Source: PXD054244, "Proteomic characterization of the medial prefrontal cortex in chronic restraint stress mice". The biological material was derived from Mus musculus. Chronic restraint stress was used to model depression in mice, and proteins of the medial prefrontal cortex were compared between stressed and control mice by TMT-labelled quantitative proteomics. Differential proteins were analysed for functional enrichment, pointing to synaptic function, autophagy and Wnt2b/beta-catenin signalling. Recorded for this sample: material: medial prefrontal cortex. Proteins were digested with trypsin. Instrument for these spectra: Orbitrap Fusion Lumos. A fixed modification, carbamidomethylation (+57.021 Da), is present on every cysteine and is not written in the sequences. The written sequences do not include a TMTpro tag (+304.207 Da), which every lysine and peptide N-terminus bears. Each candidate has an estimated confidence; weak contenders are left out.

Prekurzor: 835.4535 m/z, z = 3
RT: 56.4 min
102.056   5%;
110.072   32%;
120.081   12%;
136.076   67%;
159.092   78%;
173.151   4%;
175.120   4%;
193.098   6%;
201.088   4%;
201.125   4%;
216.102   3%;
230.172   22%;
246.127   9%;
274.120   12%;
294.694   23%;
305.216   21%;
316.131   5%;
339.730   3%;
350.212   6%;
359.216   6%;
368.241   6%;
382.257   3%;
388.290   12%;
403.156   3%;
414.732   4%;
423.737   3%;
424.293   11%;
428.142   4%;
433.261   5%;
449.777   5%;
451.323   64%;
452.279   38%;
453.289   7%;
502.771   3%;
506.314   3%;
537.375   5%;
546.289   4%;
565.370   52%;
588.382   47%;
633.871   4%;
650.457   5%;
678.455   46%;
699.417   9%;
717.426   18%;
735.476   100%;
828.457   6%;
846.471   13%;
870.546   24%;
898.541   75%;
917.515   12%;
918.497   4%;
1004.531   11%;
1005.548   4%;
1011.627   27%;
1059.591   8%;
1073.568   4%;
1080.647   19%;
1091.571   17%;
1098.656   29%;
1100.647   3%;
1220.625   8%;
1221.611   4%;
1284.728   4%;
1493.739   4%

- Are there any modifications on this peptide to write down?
  Negative.

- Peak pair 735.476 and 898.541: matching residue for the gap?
  The difference is 163.065, which corresponds to tyrosine (Y), residue mass 163.063.

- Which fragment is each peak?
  {"451.323": "y1", "588.382": "y2", "294.694": "y2++", "717.426": "y3", "359.216": "y3++", "846.471": "y4", "423.737": "y4++", "1004.531": "y6", "502.771": "y6++", "1091.571": "y7", "546.289": "y7++", "1220.625": "y8", "1493.739": "y10", "565.370": "b2", "678.455": "b3", "735.476": "b4", "898.541": "b5", "1011.627": "b6", "1098.656": "b7", "1284.728": "b8", "699.417": "y3-H2O", "350.212": "y3-H2O++", "828.457": "y4-H2O", "414.732": "y4-H2O++", "1073.568": "y7-H2O", "1080.647": "b7-H2O", "424.293": "a1", "537.375": "a2", "650.457": "a3", "870.546": "a5", "201.088": "internal AE", "201.125": "internal LS", "246.127": "internal SW-CO", "274.120": "internal SW", "316.131": "internal WE", "102.056": "immonium E", "110.072": "immonium H", "120.081": "immonium F", "136.076": "immonium Y", "159.092": "immonium W", "305.216": "tag ion"}

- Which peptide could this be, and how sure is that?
  FLLGYLSWESSAEEHK
Reliability: near certain, 99%
Next best: none found

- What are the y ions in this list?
  y1, y2, y3, y4, y6, y7, y8 and y10.